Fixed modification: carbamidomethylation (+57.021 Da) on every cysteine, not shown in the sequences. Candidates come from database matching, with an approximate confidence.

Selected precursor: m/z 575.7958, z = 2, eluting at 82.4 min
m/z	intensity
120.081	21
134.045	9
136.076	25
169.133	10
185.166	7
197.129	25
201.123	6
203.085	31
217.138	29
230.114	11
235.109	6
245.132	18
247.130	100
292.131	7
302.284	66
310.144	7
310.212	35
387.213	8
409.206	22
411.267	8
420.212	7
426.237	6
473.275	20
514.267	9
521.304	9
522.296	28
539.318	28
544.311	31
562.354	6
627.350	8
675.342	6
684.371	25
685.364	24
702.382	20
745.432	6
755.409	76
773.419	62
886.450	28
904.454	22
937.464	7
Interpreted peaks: y(1)+ +D (134.05), y(2)+ +L (247.13), b(2)+ +QT (230.11), b(4)+ +PV (426.24), b(5)+ +L (539.32), b(6)+ +Y (702.38), b(7)+ +A (773.42), b(8)+ +M (904.45), b(4)-NH3+ (409.21), b(5)-H2O+ (521.30), b(5)-NH3+ (522.30), b(6)-H2O+ (684.37), b(7)-H2O+ (755.41), b(8)-H2O+ (886.45), PV-CO internal (169.13), PV internal (197.13), AM internal (203.09), ML-CO internal (217.14), YA internal (235.11), ML internal (245.13), PVL internal (310.21), PVLY internal (473.28), PVLYA internal (544.31), imm. Y (136.08)
Candidates, best first:
* QTPVLYAMLD - confident
Modifications: none
Chemical formula: C52H83N11O16S
Precursor error: +2.6 ppm
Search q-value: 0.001
Protein's organism: Homo sapiens
Cleavage: one end was not made by the enzyme
Residues whose order the peaks leave open: Q1-T2, P3-V4

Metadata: The sample is from Homo sapiens. Peptides were produced with trypsin as the protease. The instrument in this experiment was Q Exactive HF; ions were fragmented by HCD.